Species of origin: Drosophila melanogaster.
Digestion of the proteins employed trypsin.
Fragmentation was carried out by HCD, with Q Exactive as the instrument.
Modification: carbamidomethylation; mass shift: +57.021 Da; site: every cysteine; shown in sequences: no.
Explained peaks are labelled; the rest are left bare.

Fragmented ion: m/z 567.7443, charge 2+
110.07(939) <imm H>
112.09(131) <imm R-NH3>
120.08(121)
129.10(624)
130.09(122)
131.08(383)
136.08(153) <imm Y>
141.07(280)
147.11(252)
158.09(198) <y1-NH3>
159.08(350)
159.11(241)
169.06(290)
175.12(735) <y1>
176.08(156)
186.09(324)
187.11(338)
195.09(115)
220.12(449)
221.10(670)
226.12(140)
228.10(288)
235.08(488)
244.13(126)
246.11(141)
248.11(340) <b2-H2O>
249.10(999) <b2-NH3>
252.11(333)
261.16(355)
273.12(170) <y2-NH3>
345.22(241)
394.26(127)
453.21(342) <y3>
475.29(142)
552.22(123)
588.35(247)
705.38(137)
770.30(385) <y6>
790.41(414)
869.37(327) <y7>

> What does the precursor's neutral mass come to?
The calculation (m/z − 1.00728) × 2 returns 1133.474 Da.

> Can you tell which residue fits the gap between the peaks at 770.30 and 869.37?
Observed 99.07, residue mass 99.07, matched to valine (V).

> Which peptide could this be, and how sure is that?
QHVSDDYDR 99%
Probably mixed in: SASVSDKDVAR (2+), giving 159.08 b2; 246.11 b3; 345.22 y3; 588.35 y5; 790.41 y7